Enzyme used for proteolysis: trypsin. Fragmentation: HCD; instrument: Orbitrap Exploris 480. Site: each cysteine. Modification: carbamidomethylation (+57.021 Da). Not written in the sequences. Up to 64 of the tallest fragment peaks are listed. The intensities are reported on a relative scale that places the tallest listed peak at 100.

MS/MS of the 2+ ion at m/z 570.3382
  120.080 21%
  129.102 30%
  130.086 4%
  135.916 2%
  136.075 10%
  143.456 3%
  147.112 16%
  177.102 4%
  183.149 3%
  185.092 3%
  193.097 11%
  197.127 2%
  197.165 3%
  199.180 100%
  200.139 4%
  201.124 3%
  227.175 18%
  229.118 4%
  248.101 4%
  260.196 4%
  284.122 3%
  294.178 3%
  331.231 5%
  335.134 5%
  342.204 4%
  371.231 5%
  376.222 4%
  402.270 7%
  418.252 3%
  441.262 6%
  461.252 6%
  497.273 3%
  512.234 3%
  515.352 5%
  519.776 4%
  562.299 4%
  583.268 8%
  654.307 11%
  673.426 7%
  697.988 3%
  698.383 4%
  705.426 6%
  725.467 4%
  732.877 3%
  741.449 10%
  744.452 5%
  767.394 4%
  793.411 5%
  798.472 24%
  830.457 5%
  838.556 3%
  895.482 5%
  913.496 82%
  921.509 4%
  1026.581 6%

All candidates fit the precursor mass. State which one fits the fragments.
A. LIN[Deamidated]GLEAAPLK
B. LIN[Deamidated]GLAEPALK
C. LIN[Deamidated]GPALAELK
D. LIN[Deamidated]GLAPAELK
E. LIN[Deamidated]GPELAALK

LIN[Deamidated]GPELAALK, choice E. Matching b and y ions: 9 for A, 10 for B, 9 for C, 9 for D and 12 for E.

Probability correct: 99%
Interpreted peaks: 147.112 is y1, 260.196 is y2, 331.231 is y3, 402.270 is y4, 515.352 is y5, 741.449 is y7, 371.231 is y7 2+, 798.472 is y8, 913.496 is y9, 1026.581 is y10, 227.175 is b2, 342.204 is b3, 129.102 is y1-H2O, 130.086 is y1-NH3, 895.482 is y9-H2O, 199.180 is a2, 201.124 is int(IN[Deamidated]-CO), 229.118 is int(IN[Deamidated]), 284.122 is int(GPE)